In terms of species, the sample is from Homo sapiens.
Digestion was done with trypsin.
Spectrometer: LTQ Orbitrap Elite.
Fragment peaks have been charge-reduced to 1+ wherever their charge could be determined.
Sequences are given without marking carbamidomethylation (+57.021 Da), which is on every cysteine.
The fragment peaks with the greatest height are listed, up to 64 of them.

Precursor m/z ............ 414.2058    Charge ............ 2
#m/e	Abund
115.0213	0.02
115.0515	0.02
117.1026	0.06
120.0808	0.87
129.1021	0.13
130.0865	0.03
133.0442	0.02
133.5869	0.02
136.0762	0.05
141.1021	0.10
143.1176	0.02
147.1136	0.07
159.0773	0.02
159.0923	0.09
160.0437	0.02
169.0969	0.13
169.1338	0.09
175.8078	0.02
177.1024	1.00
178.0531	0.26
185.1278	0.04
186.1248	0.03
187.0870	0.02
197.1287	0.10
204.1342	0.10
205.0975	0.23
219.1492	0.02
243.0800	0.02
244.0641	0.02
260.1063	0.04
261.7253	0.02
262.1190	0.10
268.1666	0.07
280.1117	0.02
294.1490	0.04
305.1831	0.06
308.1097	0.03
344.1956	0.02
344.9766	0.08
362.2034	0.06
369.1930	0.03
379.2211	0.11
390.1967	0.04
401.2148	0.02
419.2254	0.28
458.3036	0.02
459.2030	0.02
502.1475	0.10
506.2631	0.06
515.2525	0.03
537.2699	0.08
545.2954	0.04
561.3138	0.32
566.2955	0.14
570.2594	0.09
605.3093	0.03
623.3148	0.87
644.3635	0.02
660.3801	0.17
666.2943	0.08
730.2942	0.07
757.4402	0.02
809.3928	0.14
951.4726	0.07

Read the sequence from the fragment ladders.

The 2+ precursor at m/z 414.2058 corresponds to a neutral mass of 826.397 Da.

In the y series, reading runs from the C-terminus and begins at water plus a proton (19.018):
y1 147.1136: +128.0958 = K
y2 204.1342: +57.0206 = G
y3 305.1831: +101.0489 = T
y4 362.2034: +57.0203 = G
y5 419.2254: +57.0220 = G
y6 566.2955: +147.0701 = F
y7 623.3148: +57.0193 = G
Remaining mass between the last y ion and MH+: 204.09 = a gap that fits F + G (order open)

Starting from a proton (1.007), the b series reads from the N-terminus:
b2 205.0975: +204.0902 = a gap that fits F + G (order open)
b3 262.1190: +57.0215 = G

So far the sequence reads [204.0902 Da]GFGGTGK, with masses in place of the unread parts.

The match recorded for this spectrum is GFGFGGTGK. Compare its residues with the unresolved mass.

GF accounts for the 204.0902 gap (calc. 204.090).
Peptide mass: 826.397 Da (calculated).

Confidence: high
Fragment assignments: int GG = 115.0515, Imm-F = 120.0808, y1-H2O = 129.1021, y1-NH3 = 130.0865, y1 = 147.1136, int GT = 159.0773, a2 = 177.1024, y2-H2O = 186.1248, b2-H2O = 187.0870, y2 = 204.1342, b2 = 205.0975, b3 = 262.1190, y3 = 305.1831, y4-H2O = 344.1956, y4 = 362.2034, y5-H2O = 401.2148, y5 = 419.2254, y6 = 566.2955, y7-H2O = 605.3093, y7 = 623.3148